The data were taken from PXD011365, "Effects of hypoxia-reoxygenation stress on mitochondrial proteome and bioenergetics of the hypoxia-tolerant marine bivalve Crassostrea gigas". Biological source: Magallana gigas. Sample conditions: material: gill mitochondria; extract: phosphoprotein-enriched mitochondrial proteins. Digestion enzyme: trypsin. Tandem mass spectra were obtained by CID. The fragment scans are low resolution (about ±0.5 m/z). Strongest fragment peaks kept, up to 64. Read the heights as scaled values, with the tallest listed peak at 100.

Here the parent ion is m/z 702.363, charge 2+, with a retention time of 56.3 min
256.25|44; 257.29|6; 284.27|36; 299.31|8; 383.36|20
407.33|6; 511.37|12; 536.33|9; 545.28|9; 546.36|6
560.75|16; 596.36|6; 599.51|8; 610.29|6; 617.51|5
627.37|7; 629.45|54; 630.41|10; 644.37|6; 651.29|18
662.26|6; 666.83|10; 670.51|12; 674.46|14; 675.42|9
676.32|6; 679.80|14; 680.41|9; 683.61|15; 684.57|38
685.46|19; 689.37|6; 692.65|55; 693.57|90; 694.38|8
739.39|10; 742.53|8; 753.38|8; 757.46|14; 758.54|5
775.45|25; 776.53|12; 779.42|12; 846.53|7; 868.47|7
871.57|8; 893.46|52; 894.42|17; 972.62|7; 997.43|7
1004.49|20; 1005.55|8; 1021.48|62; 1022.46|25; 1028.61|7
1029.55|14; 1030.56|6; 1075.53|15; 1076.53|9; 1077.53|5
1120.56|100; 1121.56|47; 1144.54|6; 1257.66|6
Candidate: [+57.0215]-LLVQNQDEM[+15.9949]LK (confidence 80%)
Peaks accounted for:
  256.25 a(2)
  284.27 b(2)
  383.36 b(3)
  407.33 y(3)
  511.37 b(4)
  536.33 y(4)
  560.75 y(9)++
  617.51 y(10)++
  651.29 y(5)
  693.57 prec-H2O++
  753.38 b(6)
  779.42 y(6)
  868.47 b(7)
  893.46 y(7)
  894.42 y(7) isotope
  997.43 b(8)
  1004.49 y(8)-NH3
  1005.55 y(8)-NH3 isotope
  1021.48 y(8)
  1022.46 y(8) isotope
  1120.56 y(9)
  1121.56 y(9) isotope
  1144.54 b(9)
  1257.66 b(10)